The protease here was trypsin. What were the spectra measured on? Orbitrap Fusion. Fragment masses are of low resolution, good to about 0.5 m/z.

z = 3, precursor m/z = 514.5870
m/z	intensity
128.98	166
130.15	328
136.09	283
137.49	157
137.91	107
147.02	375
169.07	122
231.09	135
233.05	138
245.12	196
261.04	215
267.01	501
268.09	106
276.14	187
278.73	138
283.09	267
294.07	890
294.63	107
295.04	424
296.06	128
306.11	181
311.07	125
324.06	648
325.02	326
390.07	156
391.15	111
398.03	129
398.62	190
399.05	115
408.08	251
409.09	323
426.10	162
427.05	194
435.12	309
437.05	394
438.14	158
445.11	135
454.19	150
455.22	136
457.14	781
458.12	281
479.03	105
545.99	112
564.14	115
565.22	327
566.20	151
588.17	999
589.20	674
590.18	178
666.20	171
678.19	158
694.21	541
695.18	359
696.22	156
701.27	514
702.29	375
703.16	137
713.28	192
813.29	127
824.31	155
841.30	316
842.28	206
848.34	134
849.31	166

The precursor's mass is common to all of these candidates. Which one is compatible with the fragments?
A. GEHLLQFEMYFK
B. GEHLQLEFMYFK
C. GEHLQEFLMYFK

Pick C, GEHLQEFLMYFK.

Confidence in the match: 99%
Fragment matches: 128.98 = y1-H2O; 136.09 = imm Y; 147.02 = y1; 283.09 = b5^2; 294.07 = y2; 294.63 = y4^2; 324.06 = b3; 437.05 = b4; 438.14 = b4 iso1; 457.14 = y3; 458.12 = y3 iso1; 565.22 = b5; 566.20 = b5 iso1; 588.17 = y4; 678.19 = y10^2; 694.21 = b6; 701.27 = y5; 841.30 = b7; 842.28 = b7 iso1; 848.34 = y6